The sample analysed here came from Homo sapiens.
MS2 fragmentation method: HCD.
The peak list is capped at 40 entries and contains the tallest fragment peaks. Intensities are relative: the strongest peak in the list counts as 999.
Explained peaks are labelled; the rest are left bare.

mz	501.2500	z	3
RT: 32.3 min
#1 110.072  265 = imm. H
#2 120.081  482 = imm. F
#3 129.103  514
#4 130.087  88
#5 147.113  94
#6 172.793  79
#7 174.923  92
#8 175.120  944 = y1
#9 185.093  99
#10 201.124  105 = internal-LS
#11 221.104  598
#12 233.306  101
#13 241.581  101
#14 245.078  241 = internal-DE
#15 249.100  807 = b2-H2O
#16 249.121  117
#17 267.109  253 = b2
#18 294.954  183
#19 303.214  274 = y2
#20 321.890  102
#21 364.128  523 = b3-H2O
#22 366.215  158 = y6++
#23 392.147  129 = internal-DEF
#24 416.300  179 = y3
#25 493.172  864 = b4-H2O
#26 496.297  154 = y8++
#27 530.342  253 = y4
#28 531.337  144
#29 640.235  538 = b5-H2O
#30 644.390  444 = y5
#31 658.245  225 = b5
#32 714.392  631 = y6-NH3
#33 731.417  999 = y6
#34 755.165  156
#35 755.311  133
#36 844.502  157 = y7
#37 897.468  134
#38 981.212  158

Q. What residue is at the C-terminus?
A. It is arginine (R).

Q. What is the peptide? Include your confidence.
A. EHDEFLSNNLKR
Confidence: 0.90
Alternative assignments: none close

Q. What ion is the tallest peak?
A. The signal at m/z 731.417 is annotated y6: the last 6 residues (SNNLKR), charge 1+.

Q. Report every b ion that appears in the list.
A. b2 and b5.

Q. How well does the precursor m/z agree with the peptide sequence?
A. Theory gives m/z 501.2513; the error is then -2.6 ppm.

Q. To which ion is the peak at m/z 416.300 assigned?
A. m/z 416.300 is due to y3, that is, the last 3 residues (LKR), charge 1+.